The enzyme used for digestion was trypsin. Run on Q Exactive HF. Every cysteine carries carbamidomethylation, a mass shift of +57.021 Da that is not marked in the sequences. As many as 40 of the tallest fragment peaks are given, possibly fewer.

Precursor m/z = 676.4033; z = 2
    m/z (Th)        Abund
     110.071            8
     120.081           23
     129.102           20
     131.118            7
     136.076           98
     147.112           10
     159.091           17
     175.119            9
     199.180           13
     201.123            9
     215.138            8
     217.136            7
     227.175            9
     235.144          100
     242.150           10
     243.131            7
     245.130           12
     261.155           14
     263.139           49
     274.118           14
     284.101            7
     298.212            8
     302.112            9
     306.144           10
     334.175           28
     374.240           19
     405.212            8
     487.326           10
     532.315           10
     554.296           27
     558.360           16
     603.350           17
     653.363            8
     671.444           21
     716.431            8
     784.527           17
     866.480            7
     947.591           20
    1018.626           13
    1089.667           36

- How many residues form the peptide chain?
  Residues: 13.

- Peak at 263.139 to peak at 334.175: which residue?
  Observed difference: 71.036. Matching residue: alanine (A). Residue mass: 71.037.

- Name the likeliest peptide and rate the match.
  * YVAAYLLAILGGK | confident, 99%

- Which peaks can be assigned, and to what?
  a2 (235.144); imm(Y) (136.076); b2 (263.139); y11 (1089.667); b3 (334.175); y7 (671.444); y9 (947.591); y1-H2O (129.102); y4 (374.240); y8 (784.527); y6 (558.360); y3 (261.155); y10 (1018.626); int. LL-CO (199.180); b2-H2O (245.130); y1 (147.112); int. VAA (242.150); int. AAY (306.144); y5 (487.326); int. LL (227.175); int. LLA (298.212); b4 (405.212)